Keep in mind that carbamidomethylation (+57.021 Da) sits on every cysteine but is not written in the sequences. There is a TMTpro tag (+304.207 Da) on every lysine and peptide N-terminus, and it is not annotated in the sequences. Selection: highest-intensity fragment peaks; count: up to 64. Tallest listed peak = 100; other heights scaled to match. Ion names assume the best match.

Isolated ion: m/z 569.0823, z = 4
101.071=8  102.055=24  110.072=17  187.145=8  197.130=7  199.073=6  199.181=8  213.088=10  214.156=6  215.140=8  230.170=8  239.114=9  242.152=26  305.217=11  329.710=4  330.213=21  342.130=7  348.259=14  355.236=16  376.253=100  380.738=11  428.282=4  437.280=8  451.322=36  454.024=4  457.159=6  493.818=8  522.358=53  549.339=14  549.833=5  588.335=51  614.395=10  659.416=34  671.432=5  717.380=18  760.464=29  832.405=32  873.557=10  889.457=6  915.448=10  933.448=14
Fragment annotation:
  101.071 imm(Q)
  102.055 imm(E)
  110.072 imm(H)
  187.145 internal TL-CO
  197.130 internal TL-H2O
  213.088 internal PD
  214.156 internal IQ-CO
  215.140 internal TL
  239.114 internal TH
  242.152 internal IQ
  305.217 whole tag
  330.213 y3++
  342.130 internal PDE
  348.259 a1
  355.236 internal LIQ
  376.253 b1
  380.738 y4++
  437.280 y5++
  451.322 y1
  457.159 internal PDED
  493.818 y6++
  522.358 y2
  549.339 y7-NH3++
  588.335 b3
  614.395 y8++
  659.416 y3
  717.380 b4
  760.464 y4
  832.405 b5
  873.557 y5
  915.448 b6-H2O
  933.448 b6
Candidates, best first:
1. APDEDTLIQLLTHAK (confident, 99%)
Mods: only the fixed ones | Calculated monoisotopic mass: 2272.2924 Da | Mass error: +3.4 ppm | Bond coverage: 12 of 14 | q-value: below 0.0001 | Protein: Peptidyl-tRNA hydrolase 2, mitochondrial (Ptrh2, Q8R2Y8) | Location: 122-136 | Observed mass: 2272.300 Da

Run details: The sample is from Mus musculus. Conditions of this sample: material: medial prefrontal cortex. Proteolysis was carried out with trypsin. For these measurements the instrument was Orbitrap Fusion Lumos.